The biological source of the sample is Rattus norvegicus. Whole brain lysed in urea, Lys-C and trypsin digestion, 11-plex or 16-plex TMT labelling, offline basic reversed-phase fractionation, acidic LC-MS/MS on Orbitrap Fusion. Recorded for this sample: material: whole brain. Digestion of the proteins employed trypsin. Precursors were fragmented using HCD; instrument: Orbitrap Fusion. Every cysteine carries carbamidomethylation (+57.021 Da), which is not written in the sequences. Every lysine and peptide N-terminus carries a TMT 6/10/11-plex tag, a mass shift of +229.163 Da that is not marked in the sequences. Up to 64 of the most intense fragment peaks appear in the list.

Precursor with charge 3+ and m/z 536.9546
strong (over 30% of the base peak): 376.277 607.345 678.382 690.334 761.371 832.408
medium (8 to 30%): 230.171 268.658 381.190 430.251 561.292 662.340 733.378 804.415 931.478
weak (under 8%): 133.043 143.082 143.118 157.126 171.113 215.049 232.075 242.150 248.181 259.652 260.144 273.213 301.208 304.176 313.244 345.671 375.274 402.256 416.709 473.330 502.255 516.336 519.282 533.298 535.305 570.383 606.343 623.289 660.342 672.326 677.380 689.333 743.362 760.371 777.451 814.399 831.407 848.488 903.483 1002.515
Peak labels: y1 +K 376.277, y2++ +C 268.658, y3 +A 607.345, y3++ 304.176, y4 +A 678.382, y5 +V 777.451, y6 +A 848.488, b1 +A 301.208, b2 +E 430.251, b3 +M 561.292, b4 +E 690.334, b5 +A 761.371, b6 +A 832.408, b7 +V 931.478, b8 +A 1002.515, y2-NH3 519.282, y2-NH3++ 260.144, b4-H2O 672.326, b5-H2O 743.362, b6-H2O 814.399, a1 273.213, a2 402.256, a3 533.298, a4 662.340, a5 733.378, a6 804.415, a7 903.483, internal AA 143.082, internal AV-CO 143.118, internal AV 171.113, internal AC 232.075, internal AAV 242.150, imm C(cam) 133.043, whole tag 230.171
Assignment: AEMEAAVAACK, near certain
Modified residues: only the fixed ones
Elemental formula: C62[13C]8H119N15[15N]2O21S2
Explained intensity: 91%
Bond coverage: 10 of 10
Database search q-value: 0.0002
From protein: Methylmalonate-semialdehyde/malonate-semialdehyde dehydrogenase [acylating], mitochondrial (Aldh6a1, Q02253)
Location: 77-87
Measured neutral mass: 1607.842 Da